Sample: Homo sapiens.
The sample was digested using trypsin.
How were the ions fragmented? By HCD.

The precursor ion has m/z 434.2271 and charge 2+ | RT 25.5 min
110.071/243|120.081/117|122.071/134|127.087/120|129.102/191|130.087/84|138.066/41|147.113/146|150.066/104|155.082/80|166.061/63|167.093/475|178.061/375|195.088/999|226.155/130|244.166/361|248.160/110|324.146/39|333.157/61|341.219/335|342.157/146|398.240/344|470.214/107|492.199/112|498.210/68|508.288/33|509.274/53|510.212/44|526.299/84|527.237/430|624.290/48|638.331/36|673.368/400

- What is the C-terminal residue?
  K (lysine).

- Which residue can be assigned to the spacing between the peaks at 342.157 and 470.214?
  Spacing 128.057 -> glutamine (Q), residue mass 128.059.

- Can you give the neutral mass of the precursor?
  In daltons, 866.440, from (m/z − 1.00728) × 2.

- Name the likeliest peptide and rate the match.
    GHFQGPPK: secure

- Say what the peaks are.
  110.071 (imm. H) | 120.081 (imm. F) | 127.087 (int(GP-28)) | 129.102 (y1-18) | 130.087 (y1-17) | 147.113 (y1) | 155.082 (int(GP)) | 167.093 (a2) | 195.088 (b2) | 226.155 (y2-18) | 244.166 (y2) | 324.146 (b3-18) | 333.157 (int(FQG)) | 341.219 (y3) | 342.157 (b3) | 398.240 (y4) | 470.214 (b4) | 509.274 (y5-17) | 510.212 (b5-17) | 526.299 (y5) | 527.237 (b5) | 624.290 (b6) | 673.368 (y6)

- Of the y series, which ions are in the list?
  y1, y2, y3, y4, y5 and y6.

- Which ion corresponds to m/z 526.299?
  m/z 526.299 is due to y5, that is, the last 5 residues (QGPPK), charge 1+.

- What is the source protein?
  Xin actin-binding repeat-containing protein 1 (XIRP1, Q702N8), residues 1572 to 1579.